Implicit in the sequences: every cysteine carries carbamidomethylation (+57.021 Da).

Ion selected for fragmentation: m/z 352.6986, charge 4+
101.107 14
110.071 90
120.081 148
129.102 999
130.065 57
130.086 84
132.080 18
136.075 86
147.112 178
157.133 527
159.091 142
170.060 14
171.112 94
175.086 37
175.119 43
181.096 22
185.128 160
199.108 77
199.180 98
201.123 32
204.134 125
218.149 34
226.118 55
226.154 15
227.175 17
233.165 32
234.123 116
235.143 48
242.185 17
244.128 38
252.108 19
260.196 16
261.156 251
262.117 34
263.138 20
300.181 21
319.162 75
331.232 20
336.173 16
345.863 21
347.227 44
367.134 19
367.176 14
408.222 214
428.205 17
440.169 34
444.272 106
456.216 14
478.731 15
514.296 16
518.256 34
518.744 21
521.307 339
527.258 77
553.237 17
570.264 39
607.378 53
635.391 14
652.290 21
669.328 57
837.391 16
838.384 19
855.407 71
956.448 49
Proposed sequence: LLKPTWVNHN(+0.98)GK
Confidence in the match: 0.99
Other contenders: -
PTMs: deamidation on N10
Theoretical neutral mass: 1406.7670 Da
Precursor error: -1.2 ppm
Precursor neutral mass: 1406.765 Da
Order not fixed by the main ion series: none
Ion assignments: 147.112 = y1 +K | 204.134 = y2 +G | 319.162 = y3 +N(+0.98) | 456.216 = y4 +H | 570.264 = y5 +N | 669.328 = y6 +V | 855.407 = y7 +W | 428.205 = y7^2+ | 956.448 = y8 +T | 478.731 = y8^2+ | 527.258 = y9^2+ +P | 227.175 = b2 +LL | 129.102 = y1-H2O | 130.086 = y1-NH3 | 553.237 = y5-NH3 | 838.384 = y7-NH3 | 518.256 = y9-H2O^2+ | 518.744 = y9-NH3^2+ | 218.149 = b4-NH3^2+ | 199.180 = a2 | 367.134 = internal NHN(+0.98) | 101.107 = immonium K | 110.071 = immonium H | 159.091 = immonium W

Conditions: Taxon: Homo sapiens. Sample conditions: strain: K562; treatment: none (nuclear proteome); extract: nuclear extract, FASP digest; method: label-free, SAX fractionation; fraction: SAX pH 11. Proteins were subjected to digestion with trypsin. Ion dissociation was performed by HCD.